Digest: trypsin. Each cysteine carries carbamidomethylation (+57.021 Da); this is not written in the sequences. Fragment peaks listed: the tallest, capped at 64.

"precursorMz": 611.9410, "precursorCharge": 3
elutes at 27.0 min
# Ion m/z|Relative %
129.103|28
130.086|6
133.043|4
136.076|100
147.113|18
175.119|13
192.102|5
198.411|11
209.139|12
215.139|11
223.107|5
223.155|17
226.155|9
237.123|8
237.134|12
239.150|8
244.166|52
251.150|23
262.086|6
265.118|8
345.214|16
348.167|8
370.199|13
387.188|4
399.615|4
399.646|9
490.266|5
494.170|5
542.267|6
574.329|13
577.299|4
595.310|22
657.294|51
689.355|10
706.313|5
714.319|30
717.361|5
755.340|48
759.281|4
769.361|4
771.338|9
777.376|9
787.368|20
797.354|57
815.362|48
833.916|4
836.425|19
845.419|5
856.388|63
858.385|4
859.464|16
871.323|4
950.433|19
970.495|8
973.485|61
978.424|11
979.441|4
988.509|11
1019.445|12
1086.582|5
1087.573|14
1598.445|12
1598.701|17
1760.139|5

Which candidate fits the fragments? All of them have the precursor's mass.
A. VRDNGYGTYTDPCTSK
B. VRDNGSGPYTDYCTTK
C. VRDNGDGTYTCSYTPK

Best fit: C
Ion matches (b and y): 2 for A, 2 for B and 12 for C.

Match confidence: secure
Labelled peaks:
- y1-18, 129.10
- y1-17, 130.09
- immonium C(cam), 133.04
- immonium Y, 136.08
- y1, 147.11
- y2-18, 226.16
- int TY-28, 237.12
- b2-17, 239.15
- y2, 244.17
- int TC, 262.09
- int TY, 265.12
- y3, 345.21
- y4-18, 490.27
- b5, 542.27
- y5-18, 577.30
- y5, 595.31
- b6, 657.29
- b7, 714.32
- y6, 755.34
- a8, 787.37
- b8-18, 797.35
- b8, 815.36
- y7, 856.39
- a9, 950.43
- b9, 978.42
- y8, 1019.45
Another precursor seems to contribute: HLHFDGVKDR (2+), giving y1 175.12, b2 251.15, y5 574.33, y6 689.36, y7 836.43, y8 973.49